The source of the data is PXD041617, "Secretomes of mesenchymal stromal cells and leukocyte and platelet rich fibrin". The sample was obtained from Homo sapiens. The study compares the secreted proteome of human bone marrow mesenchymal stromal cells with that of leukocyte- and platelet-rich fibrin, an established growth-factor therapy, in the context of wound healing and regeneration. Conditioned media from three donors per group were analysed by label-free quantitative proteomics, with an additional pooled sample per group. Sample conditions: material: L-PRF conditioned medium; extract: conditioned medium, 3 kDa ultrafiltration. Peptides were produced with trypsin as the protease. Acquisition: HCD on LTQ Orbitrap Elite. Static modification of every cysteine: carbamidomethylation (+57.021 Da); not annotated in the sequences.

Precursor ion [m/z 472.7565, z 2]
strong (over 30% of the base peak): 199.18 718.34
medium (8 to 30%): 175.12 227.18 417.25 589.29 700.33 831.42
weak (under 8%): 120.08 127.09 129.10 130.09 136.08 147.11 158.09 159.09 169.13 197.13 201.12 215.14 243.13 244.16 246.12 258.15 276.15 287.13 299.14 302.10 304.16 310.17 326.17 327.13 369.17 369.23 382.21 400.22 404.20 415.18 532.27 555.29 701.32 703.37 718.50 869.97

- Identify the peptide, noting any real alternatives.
  IIEGDLER - almost certain

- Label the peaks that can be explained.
  y6 = 718.34, a2 = 199.18, y5 = 589.29, y7 = 831.42, y3 = 417.25, y1 = 175.12, y6-H2O = 700.33, b2 = 227.18, internal-IE-CO = 215.14, internal-EGD = 302.10, y2 = 304.16, y4 = 532.27, internal-IE = 243.13, y2-NH3 = 287.13, internal-IEGD = 415.18, y1-NH3 = 158.09

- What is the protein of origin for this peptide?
  Tropomyosin alpha-3 chain (TPM3, P06753), residues 172 to 179.

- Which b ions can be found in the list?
  b2.

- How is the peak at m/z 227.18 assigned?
  Ion: b2. m/z: 227.18. Corresponds to the first 2 residues (II), charge 1+.